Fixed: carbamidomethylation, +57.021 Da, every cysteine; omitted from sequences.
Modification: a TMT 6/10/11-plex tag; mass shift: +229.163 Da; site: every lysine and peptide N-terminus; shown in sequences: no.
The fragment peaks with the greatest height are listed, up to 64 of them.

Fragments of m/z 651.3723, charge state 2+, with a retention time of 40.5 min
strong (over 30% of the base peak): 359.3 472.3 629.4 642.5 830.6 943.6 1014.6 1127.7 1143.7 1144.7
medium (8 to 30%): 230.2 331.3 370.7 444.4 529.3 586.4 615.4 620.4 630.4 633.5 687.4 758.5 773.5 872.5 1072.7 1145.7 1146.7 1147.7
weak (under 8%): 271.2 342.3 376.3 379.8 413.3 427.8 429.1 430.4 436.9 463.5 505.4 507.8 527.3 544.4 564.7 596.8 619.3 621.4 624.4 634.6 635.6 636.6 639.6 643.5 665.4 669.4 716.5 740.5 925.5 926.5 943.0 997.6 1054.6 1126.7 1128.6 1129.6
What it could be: {"ELGGTANAALR": 0.99}
Mods: only the fixed ones | Elemental formula: C52[13C]4H97N16[15N]O18 | Calculated monoisotopic mass: 1300.7302 Da | Backbone bonds with an ion: 9 of 10 | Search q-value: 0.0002 | Protein: Regulator of G-protein signaling 14 (RGS14, O43566) | Position in protein: 247-257 | Taxon: Homo sapiens | Order taken from the database: none
Ions assigned: 430.4 y4 | 544.4 y5 | 615.4 y6 | 716.5 y7 | 773.5 y8 | 830.6 y9 | 943.6 y10 | 472.3 b2 | 529.3 b3 | 586.4 b4 | 687.4 b5 | 758.5 b6 | 872.5 b7 | 1014.6 b9 | 1127.7 b10 | 271.2 y2-NH3 | 342.3 y3-NH3 | 413.3 y4-NH3 | 527.3 y5-NH3 | 669.4 b5-H2O | 740.5 b6-H2O | 997.6 b9-NH3 | 331.3 a1 | 444.4 a2 | 359.3 y3 or b1 | 642.5 prec-H2O++ | 1128.6 b10 iso1

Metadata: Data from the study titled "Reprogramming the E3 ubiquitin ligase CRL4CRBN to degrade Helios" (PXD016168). The sample was prepared from Homo sapiens. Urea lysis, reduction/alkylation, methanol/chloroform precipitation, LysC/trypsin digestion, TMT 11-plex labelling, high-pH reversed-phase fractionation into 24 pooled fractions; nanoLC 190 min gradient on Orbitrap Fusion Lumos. Sample details: run type: fraction series; strain: Jurkat; material: cells; health: T-cell acute lymphoblastic leukemia cell line; time: 4 hours; tmt channels: vehicle (DMSO) x3, ALV1 1 µM, ALV2 1 µM; fraction: 23. Digested with trypsin. The measurements used Orbitrap Fusion Lumos as the mass spectrometer and CID for fragmentation. Expect fragment mass errors of up to 0.5 m/z.